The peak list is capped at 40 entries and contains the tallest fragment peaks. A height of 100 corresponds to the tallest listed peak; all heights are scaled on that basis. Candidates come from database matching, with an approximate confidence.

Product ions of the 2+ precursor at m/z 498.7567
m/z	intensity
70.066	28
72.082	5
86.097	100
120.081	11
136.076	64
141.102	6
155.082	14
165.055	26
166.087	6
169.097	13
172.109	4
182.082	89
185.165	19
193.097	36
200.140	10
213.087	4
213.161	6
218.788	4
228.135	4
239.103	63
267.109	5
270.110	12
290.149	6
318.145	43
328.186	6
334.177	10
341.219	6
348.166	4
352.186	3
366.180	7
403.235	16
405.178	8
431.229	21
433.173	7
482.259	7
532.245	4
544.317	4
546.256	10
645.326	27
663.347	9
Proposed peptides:
- IVDPGYLGY	0.99
Modified residues: none
Chemical formula: C48H69N9O14
Calculated mass: 995.4964 Da
Mass error: +2.5 ppm
Bond coverage: 6 of 8
Protein match: Interleukin-13 receptor subunit alpha-2 (IL13RA2, Q14627)
Position in protein: 40-48
Species: Homo sapiens
Neutral mass: 995.499 Da
Order taken from the database: I1-V2, P4-G5
Ions assigned:
| m/z | ion |
|---|---|
| 70.066 | imm P |
| 72.082 | imm V |
| 86.097 | imm L/I |
| 136.076 | imm Y |
| 155.082 | int. PG |
| 182.082 | y1 |
| 185.165 | a2 |
| 213.087 | int. DP |
| 213.161 | b2 |
| 239.103 | y2 |
| 270.110 | int. DPG |
| 318.145 | int. PGY |
| 328.186 | b3 |
| 334.177 | y3-H2O |
| 352.186 | y3 |
| 431.229 | int. PGYL |
| 433.173 | int. DPGY |
| 482.259 | b5 |
| 645.326 | b6 |

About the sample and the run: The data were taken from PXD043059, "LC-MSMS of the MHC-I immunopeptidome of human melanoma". Taxon: Homo sapiens. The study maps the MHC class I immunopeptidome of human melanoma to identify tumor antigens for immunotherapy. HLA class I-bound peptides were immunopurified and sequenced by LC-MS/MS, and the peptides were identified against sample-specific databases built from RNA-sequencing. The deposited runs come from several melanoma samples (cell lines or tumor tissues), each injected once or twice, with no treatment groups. Sample conditions: extract: MHC class I immunoprecipitated peptides. The samples were not digested with a protease. The peptides were measured on orbitrap.